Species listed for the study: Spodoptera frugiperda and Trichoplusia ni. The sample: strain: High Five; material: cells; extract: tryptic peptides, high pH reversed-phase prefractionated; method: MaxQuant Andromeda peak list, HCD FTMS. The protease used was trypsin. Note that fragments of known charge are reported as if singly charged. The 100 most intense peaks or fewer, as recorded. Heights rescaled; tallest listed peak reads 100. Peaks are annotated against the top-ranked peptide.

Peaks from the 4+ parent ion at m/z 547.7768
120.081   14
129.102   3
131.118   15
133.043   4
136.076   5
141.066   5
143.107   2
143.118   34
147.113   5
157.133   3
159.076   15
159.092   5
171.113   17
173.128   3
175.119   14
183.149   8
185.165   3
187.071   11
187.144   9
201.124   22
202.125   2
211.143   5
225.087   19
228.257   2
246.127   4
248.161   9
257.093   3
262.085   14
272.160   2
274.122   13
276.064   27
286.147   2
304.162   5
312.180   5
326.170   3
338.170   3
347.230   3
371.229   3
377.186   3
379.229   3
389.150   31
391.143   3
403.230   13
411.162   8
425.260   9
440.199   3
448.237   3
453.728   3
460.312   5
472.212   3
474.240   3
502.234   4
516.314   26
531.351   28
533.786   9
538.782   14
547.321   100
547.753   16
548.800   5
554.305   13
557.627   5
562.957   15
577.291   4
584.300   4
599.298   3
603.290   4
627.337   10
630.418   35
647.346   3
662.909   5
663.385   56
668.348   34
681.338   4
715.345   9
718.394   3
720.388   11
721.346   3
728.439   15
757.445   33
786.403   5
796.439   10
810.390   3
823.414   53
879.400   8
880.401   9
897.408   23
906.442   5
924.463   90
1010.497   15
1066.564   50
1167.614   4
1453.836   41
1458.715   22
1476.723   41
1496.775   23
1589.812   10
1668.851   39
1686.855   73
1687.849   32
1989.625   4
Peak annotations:
- y1+ +R, 175.119
- y2+ +H, 312.180
- y3+ +L, 425.260
- y4+ +E, 554.305
- y5+ +N, 668.348
- y9+, 1066.564
- y9++, 533.786
- y10+ +T, 1167.614
- y13+ +N[Deamidated]GH, 1476.723
- y14+ +L, 1589.812
- y15+ +P, 1686.855
- y15+++, 562.957
- b2+ +LC[Carbamidomethyl], 274.122
- b3+ +D, 389.150
- b4+ +L, 502.234
- y13-H2O+, 1458.715
- y14-H2O++, 786.403
- y15-H2O+, 1668.851
- a2+, 246.127
- a4+, 474.240
- internal DLP, 326.170
- internal N[Deamidated]GHT, 411.162
- immonium C(cam), 133.043
- y15+ 13C, 1687.849
Best hit: LC[Carbamidomethyl]DLPLN[Deamidated]GHTPSTLNELHR
How sure: probable
PTMs: carbamidomethylation on C2 and deamidation on N7 | Precursor error: +1.8 ppm | Intensity explained: 31% | Neutral mass: 2187.078 Da | Residues whose order the peaks leave open: L1-C2, N7-H9, P11-L14